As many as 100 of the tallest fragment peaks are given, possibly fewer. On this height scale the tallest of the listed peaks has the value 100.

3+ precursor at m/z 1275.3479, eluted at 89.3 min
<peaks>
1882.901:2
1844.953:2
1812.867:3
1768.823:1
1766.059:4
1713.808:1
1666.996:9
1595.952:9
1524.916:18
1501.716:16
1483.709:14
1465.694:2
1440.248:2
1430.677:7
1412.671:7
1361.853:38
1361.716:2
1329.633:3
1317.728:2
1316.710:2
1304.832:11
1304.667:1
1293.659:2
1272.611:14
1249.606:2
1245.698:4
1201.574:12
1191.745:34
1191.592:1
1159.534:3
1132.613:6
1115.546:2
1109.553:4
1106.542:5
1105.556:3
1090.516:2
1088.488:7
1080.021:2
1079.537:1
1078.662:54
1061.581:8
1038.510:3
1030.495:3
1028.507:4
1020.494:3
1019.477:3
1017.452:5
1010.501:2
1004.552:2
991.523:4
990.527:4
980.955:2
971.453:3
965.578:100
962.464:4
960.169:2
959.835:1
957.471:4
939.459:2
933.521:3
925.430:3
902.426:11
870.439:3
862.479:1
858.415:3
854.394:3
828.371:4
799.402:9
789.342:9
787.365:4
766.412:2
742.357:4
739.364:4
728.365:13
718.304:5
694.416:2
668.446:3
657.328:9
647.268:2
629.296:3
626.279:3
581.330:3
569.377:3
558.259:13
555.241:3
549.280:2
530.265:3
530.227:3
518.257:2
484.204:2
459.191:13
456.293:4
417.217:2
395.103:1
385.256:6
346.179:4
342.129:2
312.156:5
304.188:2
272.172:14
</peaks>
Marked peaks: 272.172 is y2, 312.156 is int PDV, 342.129 is int PED, 346.179 is int VM[Oxidation]V, 385.256 is y3, 417.217 is int M[Oxidation]VVA, 456.293 is y4, 459.191 is int PDVM[Oxidation], 484.204 is int PEDAA, 555.241 is int PEDAAA, 558.259 is int PDVM[Oxidation]V, 569.377 is y5, 581.330 is int PAEVLA, 647.268 is b6, 657.328 is int PDVM[Oxidation]VV, 668.446 is y6, 718.304 is b7, 789.342 is b8, 902.426 is b9, 965.578 is y9, 1017.452 is b10, 1078.662 is y10, 1088.488 is b11, 1191.745 is y11, 1201.574 is b12, 1272.611 is b13, 1304.832 is y12, 1329.633 is b14, 1361.853 is y13, 1412.671 is b15-H2O, 1430.677 is b15, 1483.709 is b16-H2O, 1501.716 is b16, 1524.916 is y14, 1595.952 is y15, 1666.996 is y16, 1713.808 is b18, 1766.059 is y17, 1812.867 is b19
Proposed peptides:
* YPEDAAAAIDALAGTAPDVM[Oxidation]VVAAYGLILPAEVLALPR (secure)
Modified residues: oxidation on M20
Elemental formula: C174H279N41O53S
Theoretical neutral mass: 3823.0118 Da
Explained intensity: 72%
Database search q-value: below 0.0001
Species: Cupriavidus necator
Precursor neutral mass: 3823.022 Da
Residues the ladder does not order: Y1-A6, P17-D18, M20-V21, P30-E32, P37-R38

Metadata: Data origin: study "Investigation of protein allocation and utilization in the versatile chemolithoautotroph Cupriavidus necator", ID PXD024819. organism=Cupriavidus necator H16. The study asks how the chemolithoautotroph Cupriavidus necator H16 allocates its proteome across growth conditions. Cells were grown in chemostats limited by fructose, formate, succinate or ammonium, with the dilution (growth) rate raised stepwise from 0.05 to 0.25 per hour. Steady-state proteomes were quantified label-free and used to constrain a resource balance analysis model. The sample: strain: H16 (DSM 428); genome: GCA_000009285.2; material: whole cells; setting: chemostat steady state; medium: minimal medium, ammonium limitation (fructose carbon source); dilution rate: 0.25 per hour. The proteins had been digested by trypsin. The measurements used Q Exactive HF as the mass spectrometer and HCD for fragmentation.